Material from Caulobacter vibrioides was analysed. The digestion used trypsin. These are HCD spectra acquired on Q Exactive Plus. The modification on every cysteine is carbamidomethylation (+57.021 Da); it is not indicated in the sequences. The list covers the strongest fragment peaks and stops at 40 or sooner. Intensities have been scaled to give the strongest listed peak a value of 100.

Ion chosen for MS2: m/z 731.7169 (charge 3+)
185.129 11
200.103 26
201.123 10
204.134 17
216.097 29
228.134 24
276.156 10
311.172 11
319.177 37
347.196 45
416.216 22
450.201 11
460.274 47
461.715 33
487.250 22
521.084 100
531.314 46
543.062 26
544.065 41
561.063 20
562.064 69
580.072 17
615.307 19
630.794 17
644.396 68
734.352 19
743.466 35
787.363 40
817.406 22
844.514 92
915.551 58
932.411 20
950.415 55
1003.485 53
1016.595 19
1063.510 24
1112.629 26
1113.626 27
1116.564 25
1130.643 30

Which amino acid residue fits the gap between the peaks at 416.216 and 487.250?
The gap amounts to 71.034; the matching residue is alanine (A) at residue mass 71.037.

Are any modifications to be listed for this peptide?
None.

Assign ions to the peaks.
y2 +EK	276.16
y3 +A	347.20
y4 +I	460.27
y5 +A	531.31
y6 +I	644.40
y7 +V	743.47
y8 +T	844.51
y9 +A	915.55
y10 +T	1016.60
y11 +N	1130.64
b4	416.22
b5 +A	487.25
b7 +GA	615.31
b9 +DG	787.36
b10 +Y	950.42
b11 +L	1063.51
y11-H2O	1112.63
y11-NH3	1113.63
b10-H2O	932.41
b13-H2O^2	630.79
internal IA	185.13
internal AAG	200.10
internal TV	201.12
internal NT	216.10
internal LN	228.13

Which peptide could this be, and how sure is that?
SEKAAGADGYLNTATVIAIAEK
Conf.: 0.99

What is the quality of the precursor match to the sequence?
With a calculated m/z of 731.7181, the error comes to -1.6 ppm.

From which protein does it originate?
Methyltransferase (CCNA_02340, A0A0H3CA74), residues 192 to 213.

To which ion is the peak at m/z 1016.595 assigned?
m/z 1016.595 is identified as y10, representing the last 10 residues (TATVIAIAEK), charge 1+.

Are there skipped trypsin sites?
Yes; the enzyme missed 1, after K3.